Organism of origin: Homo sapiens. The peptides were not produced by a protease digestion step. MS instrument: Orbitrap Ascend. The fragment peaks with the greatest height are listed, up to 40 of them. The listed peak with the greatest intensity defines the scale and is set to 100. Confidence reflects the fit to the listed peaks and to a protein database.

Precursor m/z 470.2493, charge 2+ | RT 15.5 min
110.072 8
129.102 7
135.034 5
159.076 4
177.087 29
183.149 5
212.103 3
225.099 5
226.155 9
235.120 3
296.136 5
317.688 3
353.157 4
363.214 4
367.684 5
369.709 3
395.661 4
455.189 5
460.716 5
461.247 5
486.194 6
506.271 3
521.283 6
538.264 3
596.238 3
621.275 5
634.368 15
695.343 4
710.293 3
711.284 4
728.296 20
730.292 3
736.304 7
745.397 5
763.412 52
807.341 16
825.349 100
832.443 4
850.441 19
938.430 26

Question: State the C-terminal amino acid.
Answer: A, alanine.

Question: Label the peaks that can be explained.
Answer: 177.087 (y2 +SA); 226.155 (b2 +KP); 363.214 (b3 +H); 521.283 (b5 +SA); 634.368 (b6 +L); 317.688 (b6++); 763.412 (b7 +E); 850.441 (b8 +S); 159.076 (y2-H2O); 745.397 (b7-H2O); 461.247 (precursor-H2O++); 296.136 (internal HSA); 506.271 (internal PHSAL); 110.072 (H immonium)

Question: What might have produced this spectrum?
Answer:
- KPHSALESA [0.99]

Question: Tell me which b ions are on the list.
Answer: b2, b3, b5, b6, b7 and b8.

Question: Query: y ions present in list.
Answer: y2.

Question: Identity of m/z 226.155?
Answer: The peak at m/z 226.155 is the ion b2, which here means the first 2 residues (KP), charge 1+.